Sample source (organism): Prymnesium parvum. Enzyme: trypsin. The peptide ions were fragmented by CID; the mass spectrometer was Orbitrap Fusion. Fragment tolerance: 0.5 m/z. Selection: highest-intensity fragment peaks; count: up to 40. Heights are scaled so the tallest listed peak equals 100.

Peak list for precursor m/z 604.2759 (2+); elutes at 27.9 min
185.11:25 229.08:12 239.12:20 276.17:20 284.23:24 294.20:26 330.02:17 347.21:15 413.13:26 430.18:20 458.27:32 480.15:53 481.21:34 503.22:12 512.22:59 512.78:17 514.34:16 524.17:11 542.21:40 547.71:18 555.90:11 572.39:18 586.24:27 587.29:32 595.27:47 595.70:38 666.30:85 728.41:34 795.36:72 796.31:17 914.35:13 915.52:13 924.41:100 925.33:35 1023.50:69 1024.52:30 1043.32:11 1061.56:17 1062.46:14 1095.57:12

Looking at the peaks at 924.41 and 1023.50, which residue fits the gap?
The observed gap, 99.09, agrees with the residue mass of valine (V), 99.07.

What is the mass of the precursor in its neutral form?
A neutral mass of 1206.537 Da follows from (m/z − 1.00728) × 2.

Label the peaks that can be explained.
294.20 y2
480.15 y4
666.30 y6
795.36 y7
924.41 y8
1023.50 y9
512.22 y9 2+
547.71 y10 2+
185.11 b2
284.23 b3
413.13 b4
542.21 b5
728.41 b7
914.35 b9
1061.56 b10
276.17 y2-H2O
503.22 y9-H2O 2+
514.34 a5
595.27 p-H2O 2+
796.31 y7 isotope
925.33 y8 isotope
1024.52 y9 isotope
1062.46 b10 isotope

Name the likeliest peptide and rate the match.
IAVEEGEGEM(ox)K, 99%

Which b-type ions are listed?
b2, b3, b4, b5, b7, b9 and b10.